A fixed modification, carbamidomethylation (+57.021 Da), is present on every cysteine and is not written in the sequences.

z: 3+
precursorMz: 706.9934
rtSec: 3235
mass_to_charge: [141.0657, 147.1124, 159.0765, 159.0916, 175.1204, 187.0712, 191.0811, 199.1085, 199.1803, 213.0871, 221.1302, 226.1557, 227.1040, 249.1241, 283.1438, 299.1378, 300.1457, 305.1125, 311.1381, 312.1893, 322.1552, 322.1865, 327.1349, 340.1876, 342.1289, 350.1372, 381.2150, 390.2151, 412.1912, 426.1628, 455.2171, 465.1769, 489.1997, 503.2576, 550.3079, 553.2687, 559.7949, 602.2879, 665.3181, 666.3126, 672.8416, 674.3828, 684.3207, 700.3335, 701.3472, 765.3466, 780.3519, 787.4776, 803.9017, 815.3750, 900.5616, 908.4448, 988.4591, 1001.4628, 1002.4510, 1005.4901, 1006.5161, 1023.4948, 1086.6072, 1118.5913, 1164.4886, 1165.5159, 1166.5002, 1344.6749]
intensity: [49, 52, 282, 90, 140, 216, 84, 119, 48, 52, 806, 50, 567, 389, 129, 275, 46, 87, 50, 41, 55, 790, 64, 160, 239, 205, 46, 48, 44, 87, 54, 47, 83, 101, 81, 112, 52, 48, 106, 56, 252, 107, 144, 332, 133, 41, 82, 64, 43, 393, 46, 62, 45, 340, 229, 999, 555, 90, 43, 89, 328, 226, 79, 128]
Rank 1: DAYYFDPEIPKDDLDFR (confidence 99%)
Elemental formula: C98H135N21O32 | Calculated mass: 2117.9582 Da | Bonds covered: 12 of 16 | Protein's organism: Homo sapiens | Measured neutral mass: 2117.958 Da | Residues whose order the peaks leave open: D1-A2, F5-D6, P7-E8, L14-D15
Marked peaks:
175.1204  y1
322.1865  y2
550.3079  y4
665.3181  y5
780.3519  y6
908.4448  y7
1005.4901  y8
503.2576  y8^2
1118.5913  y9
559.7949  y9^2
1344.6749  y11
672.8416  y11^2
803.9017  y13^2
187.0712  b2
350.1372  b3
988.4591  y8-17
159.0765  a2
340.1876  PEI internal
342.1289  DPE internal
426.1628  YFD internal
489.1997  FDPE internal
684.3207  PKDDLD internal

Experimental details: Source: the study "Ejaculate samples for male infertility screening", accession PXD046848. The sample comes from Homo sapiens. Experimental condition: material: spermatozoa; clinical group: healthy normozoospermic fertile. Digestion was done with trypsin. Data were collected on Q Exactive HF.